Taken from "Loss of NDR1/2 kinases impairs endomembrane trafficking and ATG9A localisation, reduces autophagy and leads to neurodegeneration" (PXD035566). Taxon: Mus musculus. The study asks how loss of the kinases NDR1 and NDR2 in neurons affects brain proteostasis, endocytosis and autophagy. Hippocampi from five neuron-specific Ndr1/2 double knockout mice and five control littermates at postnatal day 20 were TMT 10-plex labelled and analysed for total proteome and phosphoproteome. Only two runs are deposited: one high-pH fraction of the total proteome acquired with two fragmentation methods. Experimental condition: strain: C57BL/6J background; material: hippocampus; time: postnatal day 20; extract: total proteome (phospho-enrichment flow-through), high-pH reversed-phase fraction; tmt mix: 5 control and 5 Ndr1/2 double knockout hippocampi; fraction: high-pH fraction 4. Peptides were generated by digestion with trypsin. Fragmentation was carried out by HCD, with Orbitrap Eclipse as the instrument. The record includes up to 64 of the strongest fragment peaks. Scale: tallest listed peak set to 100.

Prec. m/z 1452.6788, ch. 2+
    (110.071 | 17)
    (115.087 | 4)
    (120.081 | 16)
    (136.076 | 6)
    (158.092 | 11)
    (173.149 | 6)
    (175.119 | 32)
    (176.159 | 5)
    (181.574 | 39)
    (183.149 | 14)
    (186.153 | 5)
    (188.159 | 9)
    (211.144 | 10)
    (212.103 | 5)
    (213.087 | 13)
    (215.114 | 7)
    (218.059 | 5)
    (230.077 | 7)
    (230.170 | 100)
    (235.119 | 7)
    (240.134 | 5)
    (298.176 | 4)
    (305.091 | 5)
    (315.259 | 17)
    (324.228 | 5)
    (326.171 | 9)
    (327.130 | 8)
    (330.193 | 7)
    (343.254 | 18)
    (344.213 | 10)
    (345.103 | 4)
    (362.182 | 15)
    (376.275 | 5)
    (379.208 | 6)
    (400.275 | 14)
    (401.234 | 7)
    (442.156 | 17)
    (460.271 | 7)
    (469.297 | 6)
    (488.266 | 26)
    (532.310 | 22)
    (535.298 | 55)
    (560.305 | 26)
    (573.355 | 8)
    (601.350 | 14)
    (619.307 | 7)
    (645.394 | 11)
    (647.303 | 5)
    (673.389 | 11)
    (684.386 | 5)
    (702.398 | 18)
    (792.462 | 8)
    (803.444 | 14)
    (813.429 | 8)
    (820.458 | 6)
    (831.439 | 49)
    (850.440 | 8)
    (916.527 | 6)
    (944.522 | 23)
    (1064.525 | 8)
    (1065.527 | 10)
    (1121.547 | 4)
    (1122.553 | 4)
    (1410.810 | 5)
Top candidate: [+229.1629]-LGC[+57.0215]LFEDGLC[+57.0215]GSLETC[+57.0215]VNDGVFGR [90%]
PTMs: a TMT 6/10/11-plex tag on the N-terminus, carbamidomethylation on C3, carbamidomethylation on C10 and carbamidomethylation on C16
Share of listed intensity explained: 48%
Bond coverage: 10 of 23
Protein match: Receptor-type tyrosine-protein phosphatase N2 (Ptprn2, P80560)
Location: 36-59
Measured neutral mass: 2903.343 Da
Labelled peaks:
* 175.12 = y1
* 379.21 = y3
* 535.30 = y5
* 343.25 = b1
* 400.28 = b2
* 560.31 = b3
* 673.39 = b4
* 820.46 = b5
* 1064.53 = b7
* 1121.55 = b8
* 158.09 = y1-NH3
* 215.11 = y2-NH3
* 362.18 = y3-NH3
* 315.26 = a1
* 532.31 = a3
* 645.39 = a4
* 792.46 = a5
* 305.09 = internal C[+57.0215]GS
* 120.08 = immonium F
* 230.17 = cleaved tag
* 1065.53 = b7 isotope
* 1122.55 = b8 isotope